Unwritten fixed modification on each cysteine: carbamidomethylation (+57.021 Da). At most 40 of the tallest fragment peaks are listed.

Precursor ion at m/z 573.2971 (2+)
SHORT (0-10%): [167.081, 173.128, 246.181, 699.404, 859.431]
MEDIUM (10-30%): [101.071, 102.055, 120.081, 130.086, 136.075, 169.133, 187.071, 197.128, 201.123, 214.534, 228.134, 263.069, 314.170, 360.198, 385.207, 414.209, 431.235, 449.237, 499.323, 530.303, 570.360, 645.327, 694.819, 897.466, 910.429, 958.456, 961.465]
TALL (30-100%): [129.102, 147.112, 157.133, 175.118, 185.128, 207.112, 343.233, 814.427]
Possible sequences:
#1 AIM[Oxidation]DEAGVPVK | almost certain
Modified residues: oxidation on M3; Formula: C49H84N12O17S; Bonds covered: 8 of 10; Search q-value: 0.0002; Stretches of unproven order: A1-I2, G7-V8
Fragment matches: 147.112 y1 +K, 246.181 y2 +V, 343.233 y3 +P, 499.323 y5 +GV, 570.360 y6 +A, 699.404 y7 +E, 814.427 y8 +D, 961.465 y9 +M[Oxidation], 185.128 b2 +AI, 129.102 y1-18, 130.086 y1-17, 897.466 y9-64, 157.133 a2, 169.133 internal VP-28, 197.128 internal VP, 228.134 internal AGV, 263.069 internal M[Oxidation]D, 102.055 immonium E

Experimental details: Proteins were cut into peptides with trypsin. Instrument of acquisition: Q Exactive HF.